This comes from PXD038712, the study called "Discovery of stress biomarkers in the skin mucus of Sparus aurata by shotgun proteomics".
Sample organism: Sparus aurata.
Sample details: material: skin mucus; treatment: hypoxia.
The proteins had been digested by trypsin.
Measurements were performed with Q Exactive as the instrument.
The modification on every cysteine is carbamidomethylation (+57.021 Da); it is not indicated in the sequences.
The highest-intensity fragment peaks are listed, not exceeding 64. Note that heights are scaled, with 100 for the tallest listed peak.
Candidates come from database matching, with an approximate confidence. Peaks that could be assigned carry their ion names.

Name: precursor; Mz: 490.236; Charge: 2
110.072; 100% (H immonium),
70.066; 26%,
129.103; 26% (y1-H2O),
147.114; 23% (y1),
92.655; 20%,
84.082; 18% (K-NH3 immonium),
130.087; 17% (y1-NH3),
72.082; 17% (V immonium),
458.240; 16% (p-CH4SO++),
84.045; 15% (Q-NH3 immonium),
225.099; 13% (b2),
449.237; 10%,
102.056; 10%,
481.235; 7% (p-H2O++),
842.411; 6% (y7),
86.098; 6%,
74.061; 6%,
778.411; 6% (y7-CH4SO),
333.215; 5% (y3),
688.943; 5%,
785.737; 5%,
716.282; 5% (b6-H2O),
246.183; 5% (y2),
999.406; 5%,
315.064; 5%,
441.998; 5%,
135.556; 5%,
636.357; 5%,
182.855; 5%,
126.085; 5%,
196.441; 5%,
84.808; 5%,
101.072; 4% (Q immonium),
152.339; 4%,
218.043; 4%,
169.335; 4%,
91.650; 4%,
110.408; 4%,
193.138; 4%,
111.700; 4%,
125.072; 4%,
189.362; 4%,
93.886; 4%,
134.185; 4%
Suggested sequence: HSFQM(ox)SVK
Certainty: 99%
Bond coverage: 5 of 7
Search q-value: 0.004
Protein match: Aminopeptidase (ERAP1, A0A671WWW6)
Species: Sparus aurata
Neutral mass: 978.457 Da